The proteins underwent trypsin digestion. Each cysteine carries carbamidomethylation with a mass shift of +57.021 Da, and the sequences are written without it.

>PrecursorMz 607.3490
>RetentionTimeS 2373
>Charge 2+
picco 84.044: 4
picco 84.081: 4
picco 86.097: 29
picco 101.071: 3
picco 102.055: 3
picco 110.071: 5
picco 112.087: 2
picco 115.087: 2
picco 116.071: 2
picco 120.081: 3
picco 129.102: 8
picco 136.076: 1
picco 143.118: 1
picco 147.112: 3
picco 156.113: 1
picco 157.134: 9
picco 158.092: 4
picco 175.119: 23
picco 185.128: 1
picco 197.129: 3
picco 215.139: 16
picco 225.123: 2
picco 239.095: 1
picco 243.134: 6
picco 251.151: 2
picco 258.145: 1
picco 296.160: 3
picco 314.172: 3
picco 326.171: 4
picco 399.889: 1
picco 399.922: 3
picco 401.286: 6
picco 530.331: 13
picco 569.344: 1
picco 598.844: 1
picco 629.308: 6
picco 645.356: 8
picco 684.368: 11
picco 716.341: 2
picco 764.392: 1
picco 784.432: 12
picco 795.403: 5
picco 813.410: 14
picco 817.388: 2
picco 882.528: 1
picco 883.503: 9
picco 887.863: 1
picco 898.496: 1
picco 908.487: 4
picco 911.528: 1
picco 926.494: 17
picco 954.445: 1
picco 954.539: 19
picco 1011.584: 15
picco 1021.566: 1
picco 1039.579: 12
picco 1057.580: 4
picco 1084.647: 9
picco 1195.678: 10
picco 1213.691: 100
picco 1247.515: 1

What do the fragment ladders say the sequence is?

From precursor m/z 607.3490 and charge 2+, the neutral mass comes to 1212.683 Da.

y series, read from the C-terminus, starting from water plus a proton (19.018):
y1 175.119: +156.101 = R
y3 401.286: +226.167 = possibly L/I + L/I
y4 530.331: +129.045 = E
y5 645.356: +115.025 = D
y 1084.647: +439.291 = residues left unassigned
Taking the last y ion from MH+ leaves 129.04 = E

b ions in order from the N-terminus, measured from a proton (1.007):
b2 243.134: +242.127 = a gap, perhaps E + L/I, or K + N
b3 314.172: +71.038 = A
b5 569.344: +255.172 = a gap, perhaps R + V
b6 684.368: +115.024 = D
b7 813.410: +129.042 = E
b8 926.494: +113.084 = L/I
b9 1039.579: +113.085 = L/I
Step from the final b ion to the whole peptide (MH+ - H2O): 156.10 = R

From b 243.134, y 1084.647 and the neutral mass: 113.08 = L/I

From these steps alone: ELA[255.172]DELLR. L is written for L/I.

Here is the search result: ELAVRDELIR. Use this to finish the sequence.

255.172 Da is VR, whose residues add up to 255.170.
Whole peptide: calculated 1212.683 Da, measured 1212.683.

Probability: 99%
Ions assigned:
175.119: y1
401.286: y3
530.331: y4
645.356: y5
1084.647: y9
243.134: b2
314.172: b3
569.344: b5
684.368: b6
813.410: b7
926.494: b8
1039.579: b9
158.092: y1-NH3
784.432: y6-NH3
883.503: y7-NH3
954.539: y8-NH3
225.123: b2-H2O
296.160: b3-H2O
795.403: b7-H2O
908.487: b8-H2O
1021.566: b9-H2O
102.055: a1
215.139: a2
898.496: a8
1011.584: a9
1213.691: parent
157.134: int LA-CO
185.128: int LA
84.044: E-H2O immonium
86.097: L/I immonium
112.087: R-NH3 immonium